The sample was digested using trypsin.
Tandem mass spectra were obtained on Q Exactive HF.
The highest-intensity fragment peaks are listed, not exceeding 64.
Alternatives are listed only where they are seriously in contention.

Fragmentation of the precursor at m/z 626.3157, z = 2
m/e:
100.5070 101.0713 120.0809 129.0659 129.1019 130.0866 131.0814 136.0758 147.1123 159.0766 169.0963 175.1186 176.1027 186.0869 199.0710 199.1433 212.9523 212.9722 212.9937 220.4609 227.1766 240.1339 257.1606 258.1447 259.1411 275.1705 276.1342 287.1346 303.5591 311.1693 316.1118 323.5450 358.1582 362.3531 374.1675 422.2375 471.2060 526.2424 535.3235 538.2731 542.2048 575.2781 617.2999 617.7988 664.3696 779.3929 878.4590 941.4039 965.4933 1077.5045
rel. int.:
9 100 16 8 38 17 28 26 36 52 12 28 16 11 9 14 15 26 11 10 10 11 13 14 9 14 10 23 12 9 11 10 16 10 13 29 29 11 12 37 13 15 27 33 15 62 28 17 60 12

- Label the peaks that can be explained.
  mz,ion
147.1123,y1
275.1705,y2
422.2375,y3
535.3235,y4
664.3696,y5
779.3929,y6
878.4590,y7
965.4933,y8
159.0766,b2
287.1346,b3
374.1675,b4
129.1019,y1-H2O
130.0866,y1-NH3
257.1606,y2-H2O
258.1447,y2-NH3
538.2731,y9-H2O²⁺
131.0814,a2
259.1411,a3
617.2999,precursor-H2O²⁺
617.7988,precursor-NH3²⁺
186.0869,int GQ
276.1342,int FQ
358.1582,int DEL
101.0713,imm Q
120.0809,imm F

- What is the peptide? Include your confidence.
  TGQSVDELFQK
Posterior probability: 0.99
Competing matches: none close